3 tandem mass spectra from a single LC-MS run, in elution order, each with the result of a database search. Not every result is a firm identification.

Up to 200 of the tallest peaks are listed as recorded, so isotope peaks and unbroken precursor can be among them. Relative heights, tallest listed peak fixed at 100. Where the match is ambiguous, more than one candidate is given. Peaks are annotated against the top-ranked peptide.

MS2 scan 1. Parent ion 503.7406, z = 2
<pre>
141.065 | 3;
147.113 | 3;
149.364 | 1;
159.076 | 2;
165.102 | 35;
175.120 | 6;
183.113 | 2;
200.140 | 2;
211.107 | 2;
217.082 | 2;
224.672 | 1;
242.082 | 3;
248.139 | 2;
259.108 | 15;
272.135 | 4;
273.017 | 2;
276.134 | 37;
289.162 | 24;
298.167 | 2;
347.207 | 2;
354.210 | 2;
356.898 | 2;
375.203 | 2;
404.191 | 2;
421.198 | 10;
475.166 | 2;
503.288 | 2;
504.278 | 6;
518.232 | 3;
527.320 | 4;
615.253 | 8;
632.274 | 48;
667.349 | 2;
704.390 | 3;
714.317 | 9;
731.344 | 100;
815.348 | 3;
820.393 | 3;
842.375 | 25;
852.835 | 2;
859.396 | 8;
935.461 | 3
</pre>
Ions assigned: no assignments
Call: unassigned

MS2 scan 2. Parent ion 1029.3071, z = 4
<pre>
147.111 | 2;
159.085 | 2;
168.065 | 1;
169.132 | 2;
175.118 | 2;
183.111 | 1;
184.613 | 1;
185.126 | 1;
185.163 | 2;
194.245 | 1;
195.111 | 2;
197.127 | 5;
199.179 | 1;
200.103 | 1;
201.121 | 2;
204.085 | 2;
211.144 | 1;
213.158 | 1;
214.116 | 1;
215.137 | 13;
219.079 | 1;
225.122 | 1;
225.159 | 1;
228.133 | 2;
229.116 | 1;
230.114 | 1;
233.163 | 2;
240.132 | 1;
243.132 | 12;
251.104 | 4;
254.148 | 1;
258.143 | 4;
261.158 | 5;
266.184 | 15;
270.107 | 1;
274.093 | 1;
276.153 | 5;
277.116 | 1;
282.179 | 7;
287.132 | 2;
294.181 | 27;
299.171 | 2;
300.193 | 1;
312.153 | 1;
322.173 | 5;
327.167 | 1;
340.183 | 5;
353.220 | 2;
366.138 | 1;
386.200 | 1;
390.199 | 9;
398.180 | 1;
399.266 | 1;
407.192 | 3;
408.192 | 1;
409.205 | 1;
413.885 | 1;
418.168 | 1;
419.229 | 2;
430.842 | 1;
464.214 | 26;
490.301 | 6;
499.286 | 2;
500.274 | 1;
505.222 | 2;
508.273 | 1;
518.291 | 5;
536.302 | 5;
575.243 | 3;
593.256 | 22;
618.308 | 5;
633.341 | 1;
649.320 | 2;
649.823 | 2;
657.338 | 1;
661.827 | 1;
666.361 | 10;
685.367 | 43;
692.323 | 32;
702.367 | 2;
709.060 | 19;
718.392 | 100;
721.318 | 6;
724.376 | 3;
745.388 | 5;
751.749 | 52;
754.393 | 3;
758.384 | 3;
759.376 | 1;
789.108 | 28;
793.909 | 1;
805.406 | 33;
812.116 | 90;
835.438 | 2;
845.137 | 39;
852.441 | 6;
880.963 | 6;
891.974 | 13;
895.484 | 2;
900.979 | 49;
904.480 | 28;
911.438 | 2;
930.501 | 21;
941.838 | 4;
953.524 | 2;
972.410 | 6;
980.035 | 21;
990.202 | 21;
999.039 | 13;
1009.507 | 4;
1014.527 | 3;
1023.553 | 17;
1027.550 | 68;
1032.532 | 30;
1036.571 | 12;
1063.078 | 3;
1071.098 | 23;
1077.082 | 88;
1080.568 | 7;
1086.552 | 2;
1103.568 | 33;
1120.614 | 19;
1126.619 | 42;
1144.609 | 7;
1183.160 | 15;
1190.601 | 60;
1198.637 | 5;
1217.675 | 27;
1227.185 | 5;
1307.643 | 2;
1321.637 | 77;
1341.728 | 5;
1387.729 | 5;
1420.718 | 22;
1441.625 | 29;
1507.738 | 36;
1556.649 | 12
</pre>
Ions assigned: y1 (147.111), internal PV-CO (169.132), internal VT-H2O (183.111), internal VL-CO (185.163), internal PP (195.111), internal PV (197.127), internal AQ (200.103), internal VT (201.121), internal LP (211.144), internal VL (213.158), a2 (215.137), internal MS (219.079), b2-H2O (225.122), internal QV (228.133), internal VE (229.116), b2 (243.132), internal PVG (254.148), y2-H2O (258.143), y2 (276.153), internal SAQ (287.132), internal PPV (294.181), internal AQV (299.171), internal PVD (312.153), b3-H2O (322.173), b3 (340.183), internal SAQV (386.200), y3 (407.192), y3 isotope (408.192), internal PPVD (409.205), b4-H2O (419.229), y4 (464.214), internal PVPPV (490.301), internal PPVDV (508.273), b5-H2O (518.291), b5 (536.302), y5-H2O (575.243), y5 (593.256), internal PHHATL (657.338), y6 (692.323), y7 (805.406), y17-H2O++ (900.979), y8 (904.480), y9-H2O (1014.527), y20-H2O++ (1027.550), y9 (1032.532), y10-NH3 (1086.552), y10 (1103.568), b11 (1144.609), y11 (1190.601), y12 (1321.637), y13 (1420.718), y14 (1507.738)
Call: ELPPVPPVDVTLEPHHATLPVGVVLSVMSAQVIVEGMEK (prob. 99%)
Calculated monoisotopic mass: 4113.1894 Da
Mass error: +2.4 ppm

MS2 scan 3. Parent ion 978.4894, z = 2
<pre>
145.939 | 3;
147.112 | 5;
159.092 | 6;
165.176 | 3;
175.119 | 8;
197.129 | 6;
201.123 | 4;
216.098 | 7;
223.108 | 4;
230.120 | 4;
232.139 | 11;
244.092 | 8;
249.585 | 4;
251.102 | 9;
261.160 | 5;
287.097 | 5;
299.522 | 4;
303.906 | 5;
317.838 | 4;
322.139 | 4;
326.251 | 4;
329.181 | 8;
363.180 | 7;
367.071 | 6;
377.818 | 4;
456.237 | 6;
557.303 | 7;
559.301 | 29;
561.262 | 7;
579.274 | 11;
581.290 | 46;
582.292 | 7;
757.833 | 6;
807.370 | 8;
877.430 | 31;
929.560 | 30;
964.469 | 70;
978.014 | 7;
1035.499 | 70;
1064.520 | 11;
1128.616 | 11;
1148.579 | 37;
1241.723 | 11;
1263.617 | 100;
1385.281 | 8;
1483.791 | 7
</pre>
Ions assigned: no assignments
Call: unknown

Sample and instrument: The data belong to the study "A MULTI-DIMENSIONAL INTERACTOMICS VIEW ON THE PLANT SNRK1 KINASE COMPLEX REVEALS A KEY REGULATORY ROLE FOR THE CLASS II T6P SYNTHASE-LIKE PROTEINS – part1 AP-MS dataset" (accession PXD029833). Organism of origin: Arabidopsis thaliana. For digestion, trypsin was used.